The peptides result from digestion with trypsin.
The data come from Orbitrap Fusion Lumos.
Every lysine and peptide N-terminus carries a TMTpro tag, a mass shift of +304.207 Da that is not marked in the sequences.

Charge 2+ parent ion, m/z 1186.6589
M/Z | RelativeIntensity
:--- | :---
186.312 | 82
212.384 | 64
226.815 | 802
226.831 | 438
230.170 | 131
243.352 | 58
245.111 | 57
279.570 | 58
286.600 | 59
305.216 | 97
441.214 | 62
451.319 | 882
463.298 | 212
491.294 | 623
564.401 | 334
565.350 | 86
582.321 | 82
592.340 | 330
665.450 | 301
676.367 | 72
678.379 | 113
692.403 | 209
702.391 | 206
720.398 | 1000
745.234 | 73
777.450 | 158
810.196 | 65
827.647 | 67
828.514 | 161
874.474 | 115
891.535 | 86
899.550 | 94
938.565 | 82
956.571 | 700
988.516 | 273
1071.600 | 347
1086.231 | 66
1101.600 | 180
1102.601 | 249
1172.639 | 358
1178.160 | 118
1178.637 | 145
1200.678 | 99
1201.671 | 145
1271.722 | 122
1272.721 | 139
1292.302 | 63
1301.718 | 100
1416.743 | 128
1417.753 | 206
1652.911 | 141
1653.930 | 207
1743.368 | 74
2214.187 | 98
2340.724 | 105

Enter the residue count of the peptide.
The peptide has 16 residues.

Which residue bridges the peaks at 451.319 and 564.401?
Between the peaks lies a gap of 113.082, matching leucine or isoleucine (L/I), for which the residue mass is 113.084.

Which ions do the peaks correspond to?
cleaved tag	305.216
y1	451.319
a1	463.298
b1	491.294
y2	564.401
int PGNIVT	582.321
b2	592.340
y3	665.450
a3	692.403
b3-H2O	702.391
b3	720.398
y4	828.514
b5	874.474
y5	899.550
y6-H2O	938.565
y6	956.571
b6	988.516
y7	1071.600
b7	1101.600
y8	1172.639
b8	1200.678
b8 isotope	1201.671
y9	1271.722
y9 isotope	1272.721
b9	1301.718
b10	1416.743
b10 isotope	1417.753
y13	1652.911

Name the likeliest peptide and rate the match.
#1 WTQPGNIVTN(deam)GAYTLK, secure

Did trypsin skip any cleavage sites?
It has none.

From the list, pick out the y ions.
y1, y2, y3, y4, y5, y6, y7, y8, y9 and y13.